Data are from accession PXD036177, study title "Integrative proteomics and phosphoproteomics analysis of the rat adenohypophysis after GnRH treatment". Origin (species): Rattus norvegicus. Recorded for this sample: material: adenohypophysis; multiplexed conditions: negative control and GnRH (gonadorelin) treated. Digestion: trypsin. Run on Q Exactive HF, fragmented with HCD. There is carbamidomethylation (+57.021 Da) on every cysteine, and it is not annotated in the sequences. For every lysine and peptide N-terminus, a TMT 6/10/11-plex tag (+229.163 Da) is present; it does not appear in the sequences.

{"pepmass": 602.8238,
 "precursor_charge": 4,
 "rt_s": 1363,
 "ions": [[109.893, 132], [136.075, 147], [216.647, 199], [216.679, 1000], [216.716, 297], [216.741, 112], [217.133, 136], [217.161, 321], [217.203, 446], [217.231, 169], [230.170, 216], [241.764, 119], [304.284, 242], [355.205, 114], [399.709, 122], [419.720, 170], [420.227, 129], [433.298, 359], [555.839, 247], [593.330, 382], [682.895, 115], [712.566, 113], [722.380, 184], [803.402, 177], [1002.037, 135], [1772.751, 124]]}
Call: IHSGEKPYGCVECGK [90%]
Modified residues: only the fixed ones
Formula: C96[13C]12H173N24[15N]3O30S2
Calculated mass: 2407.2597 Da
Mass error: +2.7 ppm
Measured neutral mass: 2407.266 Da
Order not fixed by the main ion series: I1-K6, P7-V11, G14-K15
Ions assigned:
136.075,Y immonium
230.170,cleaved tag
433.298,y2
555.839,b6^2
593.330,y3
722.380,y4